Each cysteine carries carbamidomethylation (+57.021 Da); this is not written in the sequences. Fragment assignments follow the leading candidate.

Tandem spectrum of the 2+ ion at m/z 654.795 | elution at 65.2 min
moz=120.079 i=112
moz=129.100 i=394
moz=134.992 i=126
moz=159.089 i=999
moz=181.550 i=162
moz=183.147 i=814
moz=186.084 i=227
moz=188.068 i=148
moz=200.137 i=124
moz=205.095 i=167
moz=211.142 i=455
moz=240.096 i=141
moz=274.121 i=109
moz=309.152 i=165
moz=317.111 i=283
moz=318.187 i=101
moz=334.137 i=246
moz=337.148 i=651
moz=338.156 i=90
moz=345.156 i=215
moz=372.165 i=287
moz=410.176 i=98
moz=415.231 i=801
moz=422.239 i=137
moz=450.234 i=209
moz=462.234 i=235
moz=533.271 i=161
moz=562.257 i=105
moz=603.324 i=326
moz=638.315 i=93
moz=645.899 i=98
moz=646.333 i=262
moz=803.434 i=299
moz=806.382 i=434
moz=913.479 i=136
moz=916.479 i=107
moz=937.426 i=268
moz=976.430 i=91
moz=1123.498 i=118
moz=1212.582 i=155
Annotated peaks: y2 +WE (334.137), y3 +K (462.234), y4 +A (533.271), y6 +CL (806.382), y7 +M (937.426), y8 +W (1123.498), y8++ (562.257), b2 +AN (186.084), b3 +W (372.165), int. CLA (345.156), Imm-W (159.089)
Peptide: ANWMCLAKWE
Match confidence: 99%
Molecular formula: C59H85N15O15S2; Matched intensity: 32%; Bond coverage: 6 of 9; Protein match: Lysozyme C (LYZ, P61626); Neutral mass: 1307.575 Da; Residues the ladder does not order: A1-N2, C5-L6, W9-E10

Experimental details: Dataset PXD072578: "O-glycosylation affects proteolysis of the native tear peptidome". Source organism: Homo sapiens. Which protease was used? None; the peptides were measured undigested. Instrument = Orbitrap Eclipse; fragmentation = HCD.